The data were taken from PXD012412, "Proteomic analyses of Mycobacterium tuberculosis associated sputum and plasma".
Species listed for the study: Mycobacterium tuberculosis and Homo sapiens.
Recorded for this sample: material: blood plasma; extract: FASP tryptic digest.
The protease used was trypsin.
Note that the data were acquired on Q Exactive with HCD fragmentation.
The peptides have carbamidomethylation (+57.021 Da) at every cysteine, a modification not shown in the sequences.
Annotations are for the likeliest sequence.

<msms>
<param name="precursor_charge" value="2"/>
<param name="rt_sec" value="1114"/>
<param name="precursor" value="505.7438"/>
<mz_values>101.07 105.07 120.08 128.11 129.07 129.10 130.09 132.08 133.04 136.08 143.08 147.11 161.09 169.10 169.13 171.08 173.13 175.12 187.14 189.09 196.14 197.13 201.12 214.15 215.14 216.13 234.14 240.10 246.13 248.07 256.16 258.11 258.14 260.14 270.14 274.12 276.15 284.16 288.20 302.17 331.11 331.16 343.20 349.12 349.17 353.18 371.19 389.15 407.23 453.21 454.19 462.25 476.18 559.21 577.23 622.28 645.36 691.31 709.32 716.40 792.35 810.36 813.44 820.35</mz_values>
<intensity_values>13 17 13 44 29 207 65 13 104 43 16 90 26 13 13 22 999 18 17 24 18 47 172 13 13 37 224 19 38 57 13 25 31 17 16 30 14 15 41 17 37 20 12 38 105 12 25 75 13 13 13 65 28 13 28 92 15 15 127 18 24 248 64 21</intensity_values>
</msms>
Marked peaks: y1 +K (147.11), y2 +S (234.14), y3 +D (349.17), y4 +L (462.25), y5 +C (622.28), y6 +S (709.32), y7 +T (810.36), b2 +SL (201.12), b3 +T (302.17), y1-H2O (129.10), y1-NH3 (130.09), y2-H2O (216.13), y3-H2O (331.16), y6-H2O (691.31), y7-H2O (792.35), b3-H2O (284.16), b4-H2O (371.19), a2 (173.13), internal TS-CO (161.09), internal TS-H2O (171.08), internal LT-CO (187.14), internal TS (189.09), internal LT-H2O (197.13), internal LT (215.14), internal CL-CO (246.13), internal SC (248.07), internal CL (274.12), internal TSC-H2O (331.11), internal TSC (349.12), internal CLD (389.15), internal SCLD (476.18), Imm-C(cam) (133.04)
Top candidate: SLTSCLDSK, 99%
Mods: only the fixed ones; Chemical formula: C40H71N11O17S; Calculated monoisotopic mass: 1009.4750 Da; Intensity explained: 82%; Cleavages seen: 7 of 8; Protein's organism: Homo sapiens; Residues whose order the peaks leave open: S1-L2